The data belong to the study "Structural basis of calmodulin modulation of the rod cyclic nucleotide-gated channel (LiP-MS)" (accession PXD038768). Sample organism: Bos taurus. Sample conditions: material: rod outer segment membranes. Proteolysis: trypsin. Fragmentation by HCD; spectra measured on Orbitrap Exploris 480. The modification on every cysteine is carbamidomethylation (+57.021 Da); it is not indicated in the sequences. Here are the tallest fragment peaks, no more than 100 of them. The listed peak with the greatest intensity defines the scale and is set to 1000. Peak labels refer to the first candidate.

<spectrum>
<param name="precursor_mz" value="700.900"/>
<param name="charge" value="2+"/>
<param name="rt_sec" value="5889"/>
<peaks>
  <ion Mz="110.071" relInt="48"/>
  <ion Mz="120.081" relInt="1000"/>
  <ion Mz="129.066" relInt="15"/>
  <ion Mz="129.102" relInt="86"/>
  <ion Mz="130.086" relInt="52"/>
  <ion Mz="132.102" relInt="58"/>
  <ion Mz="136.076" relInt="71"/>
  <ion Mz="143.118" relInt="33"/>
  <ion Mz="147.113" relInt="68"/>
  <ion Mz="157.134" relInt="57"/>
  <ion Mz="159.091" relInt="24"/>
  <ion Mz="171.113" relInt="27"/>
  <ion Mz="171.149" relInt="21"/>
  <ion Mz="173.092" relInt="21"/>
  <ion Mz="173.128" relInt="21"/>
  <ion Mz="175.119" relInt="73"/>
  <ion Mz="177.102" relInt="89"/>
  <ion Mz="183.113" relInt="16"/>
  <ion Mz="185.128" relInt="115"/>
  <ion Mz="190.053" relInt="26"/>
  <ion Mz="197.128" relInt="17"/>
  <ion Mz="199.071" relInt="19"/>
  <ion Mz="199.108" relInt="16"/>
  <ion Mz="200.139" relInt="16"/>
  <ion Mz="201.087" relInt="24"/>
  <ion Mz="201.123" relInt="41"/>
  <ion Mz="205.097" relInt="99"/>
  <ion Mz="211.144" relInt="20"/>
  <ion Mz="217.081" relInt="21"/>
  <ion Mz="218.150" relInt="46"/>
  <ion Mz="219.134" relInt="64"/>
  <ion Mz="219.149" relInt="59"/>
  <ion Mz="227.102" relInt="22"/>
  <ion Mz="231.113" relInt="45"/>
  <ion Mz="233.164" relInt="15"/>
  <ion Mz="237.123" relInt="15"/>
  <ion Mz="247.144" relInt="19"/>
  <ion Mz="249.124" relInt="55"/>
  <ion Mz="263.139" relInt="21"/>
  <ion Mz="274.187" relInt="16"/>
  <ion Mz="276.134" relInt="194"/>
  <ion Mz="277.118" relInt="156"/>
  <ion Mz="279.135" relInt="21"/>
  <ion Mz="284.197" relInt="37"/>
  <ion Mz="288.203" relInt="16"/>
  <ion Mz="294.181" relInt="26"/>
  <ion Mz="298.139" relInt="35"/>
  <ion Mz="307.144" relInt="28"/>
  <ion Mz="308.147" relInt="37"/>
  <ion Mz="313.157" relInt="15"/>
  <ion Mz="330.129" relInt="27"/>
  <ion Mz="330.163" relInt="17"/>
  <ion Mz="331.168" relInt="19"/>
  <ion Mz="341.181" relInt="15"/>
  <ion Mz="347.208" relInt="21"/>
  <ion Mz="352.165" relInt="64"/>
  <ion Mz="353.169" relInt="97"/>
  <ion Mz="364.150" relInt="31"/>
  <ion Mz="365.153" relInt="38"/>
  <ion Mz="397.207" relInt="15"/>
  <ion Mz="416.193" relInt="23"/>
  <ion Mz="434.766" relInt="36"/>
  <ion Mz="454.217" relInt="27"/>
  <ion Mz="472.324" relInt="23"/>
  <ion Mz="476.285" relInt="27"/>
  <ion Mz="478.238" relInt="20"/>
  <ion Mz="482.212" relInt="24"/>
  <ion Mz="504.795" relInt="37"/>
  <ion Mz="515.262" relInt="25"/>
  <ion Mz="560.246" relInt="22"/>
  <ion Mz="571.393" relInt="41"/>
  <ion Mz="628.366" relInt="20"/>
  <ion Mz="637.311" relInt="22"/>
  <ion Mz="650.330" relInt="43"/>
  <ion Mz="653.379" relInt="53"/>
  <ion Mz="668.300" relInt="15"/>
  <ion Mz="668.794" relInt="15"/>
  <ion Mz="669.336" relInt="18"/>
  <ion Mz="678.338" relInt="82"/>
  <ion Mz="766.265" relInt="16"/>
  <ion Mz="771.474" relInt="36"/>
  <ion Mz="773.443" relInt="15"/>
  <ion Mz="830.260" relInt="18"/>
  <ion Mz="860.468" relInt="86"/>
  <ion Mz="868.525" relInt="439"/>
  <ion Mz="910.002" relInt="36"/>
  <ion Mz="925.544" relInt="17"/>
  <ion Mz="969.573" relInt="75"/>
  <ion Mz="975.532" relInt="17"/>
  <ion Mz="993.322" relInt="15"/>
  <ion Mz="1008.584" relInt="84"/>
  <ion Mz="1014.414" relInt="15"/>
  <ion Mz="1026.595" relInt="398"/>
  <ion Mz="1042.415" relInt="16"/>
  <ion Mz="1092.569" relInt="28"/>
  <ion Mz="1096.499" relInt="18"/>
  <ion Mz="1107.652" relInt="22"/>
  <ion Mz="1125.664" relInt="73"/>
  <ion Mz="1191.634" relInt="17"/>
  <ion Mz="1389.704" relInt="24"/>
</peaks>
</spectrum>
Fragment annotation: y1+ at 175.12, y2+ at 288.20, y4+ at 472.32, y5+ at 571.39, y7+ at 771.47, y8+ at 868.53, y8++ at 434.77, y9+ at 969.57, y10+ at 1026.60, y11+ at 1125.66, b2+ at 129.07, b3+ at 276.13, y9-H2O++ at 476.29, y10-H2O+ at 1008.58, y10-H2O++ at 504.80, y11-H2O+ at 1107.65, b6-H2O+ at 515.26, VA-CO internal at 143.12, AL-CO internal at 157.13, VA internal at 171.11, AE-CO internal at 173.09, AL internal at 185.13, TP internal at 199.11, AE internal at 201.09, FV-CO internal at 219.15, FV internal at 247.14, VAL internal at 284.20, PAE internal at 298.14, PAEV internal at 397.21, immonium F at 120.08
Match: GAFVGTPAEVALIR
Confidence: 99%
Modifications: none
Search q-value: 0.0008
Protein: Mitochondrial 2-oxoglutarate/malate carrier protein (SLC25A11, P22292)
Location: 133-146
Protein's organism: Bos taurus
Neutral mass: 1399.785 Da